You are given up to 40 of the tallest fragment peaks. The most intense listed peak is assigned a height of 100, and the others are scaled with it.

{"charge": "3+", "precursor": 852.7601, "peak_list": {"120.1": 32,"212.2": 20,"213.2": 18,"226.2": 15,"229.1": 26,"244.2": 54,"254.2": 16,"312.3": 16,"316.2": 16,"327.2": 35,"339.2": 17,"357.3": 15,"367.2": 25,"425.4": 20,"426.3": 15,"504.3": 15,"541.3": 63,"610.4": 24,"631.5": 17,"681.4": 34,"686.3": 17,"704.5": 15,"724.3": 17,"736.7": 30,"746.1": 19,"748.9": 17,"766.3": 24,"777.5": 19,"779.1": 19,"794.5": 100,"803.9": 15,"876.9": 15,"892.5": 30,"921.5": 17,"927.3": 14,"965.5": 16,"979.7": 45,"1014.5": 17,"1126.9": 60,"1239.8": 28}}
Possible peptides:
1. AS(ph)LLDQALPNDVLFSSTYPSLPK - high
Molecular formula: C113H179N26O39P; Matched intensity: 59%; Backbone bonds with an ion: 7 of 22; Source protein: Signal-induced proliferation-associated 1-like protein 1 (SIPA1L1, O43166); Protein positions: 1602-1624; Protein's organism: Homo sapiens; Residues whose order the peaks leave open: A1-V12, S15-T17, P19-S20, P22-K23
Peak labels: 244.2 = y2, 357.3 = y3, 541.3 = y5, 704.5 = y6, 979.7 = y9, 1126.9 = y10, 1239.8 = y11, 927.3 = b17(2+), 226.2 = y2-H2O, 339.2 = y3-H2O, 686.3 = y6-H2O, 254.2 = b3-H3PO4, 367.2 = b4-H3PO4, 681.4 = b7-H3PO4, 794.5 = b8-H3PO4, 610.4 = b6-H3PO4 or b12-H3PO4(2+), 892.5 = y8 or b8, 120.1 = immonium F

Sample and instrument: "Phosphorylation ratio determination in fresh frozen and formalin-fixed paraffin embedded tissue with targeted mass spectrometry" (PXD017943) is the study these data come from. The sample material stems from Homo sapiens. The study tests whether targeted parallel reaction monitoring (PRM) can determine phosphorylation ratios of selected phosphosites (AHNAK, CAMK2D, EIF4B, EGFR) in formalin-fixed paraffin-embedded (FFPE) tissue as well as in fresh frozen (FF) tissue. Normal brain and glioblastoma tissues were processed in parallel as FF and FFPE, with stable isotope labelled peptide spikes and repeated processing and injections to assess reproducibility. Instrument | Orbitrap Fusion Lumos. Low-resolution MS/MS; allow 0.5 m/z on fragment masses.